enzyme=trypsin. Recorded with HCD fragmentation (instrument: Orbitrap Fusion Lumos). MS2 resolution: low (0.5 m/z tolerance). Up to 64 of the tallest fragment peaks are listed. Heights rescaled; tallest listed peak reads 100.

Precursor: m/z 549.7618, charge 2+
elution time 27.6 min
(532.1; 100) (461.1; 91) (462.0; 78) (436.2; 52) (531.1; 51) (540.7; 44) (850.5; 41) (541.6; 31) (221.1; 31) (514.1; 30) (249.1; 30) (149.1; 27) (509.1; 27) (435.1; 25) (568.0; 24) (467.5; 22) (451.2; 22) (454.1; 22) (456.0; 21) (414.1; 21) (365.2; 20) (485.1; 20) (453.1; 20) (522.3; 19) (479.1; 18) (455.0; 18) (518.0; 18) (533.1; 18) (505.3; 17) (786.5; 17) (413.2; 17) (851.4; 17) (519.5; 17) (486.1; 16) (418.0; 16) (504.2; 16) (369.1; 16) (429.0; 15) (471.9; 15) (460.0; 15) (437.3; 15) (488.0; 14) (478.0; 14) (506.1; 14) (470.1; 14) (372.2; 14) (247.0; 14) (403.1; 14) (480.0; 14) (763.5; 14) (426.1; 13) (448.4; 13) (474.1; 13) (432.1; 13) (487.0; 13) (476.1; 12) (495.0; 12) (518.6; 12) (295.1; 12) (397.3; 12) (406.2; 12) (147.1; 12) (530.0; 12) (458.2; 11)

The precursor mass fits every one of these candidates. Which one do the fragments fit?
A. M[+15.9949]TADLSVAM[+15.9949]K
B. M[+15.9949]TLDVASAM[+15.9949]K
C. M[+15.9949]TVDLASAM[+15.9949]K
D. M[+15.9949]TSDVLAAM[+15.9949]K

Option D.

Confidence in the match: 0.99
Annotation: [(147.1, "y1"), (221.1, "a2"), (249.1, "b2"), (365.2, "y3"), (436.2, "y4"), (437.3, "y4 M+1"), (451.2, "b4"), (540.7, "precursor-H2O++"), (763.5, "y7"), (850.5, "y8"), (851.4, "y8 M+1")]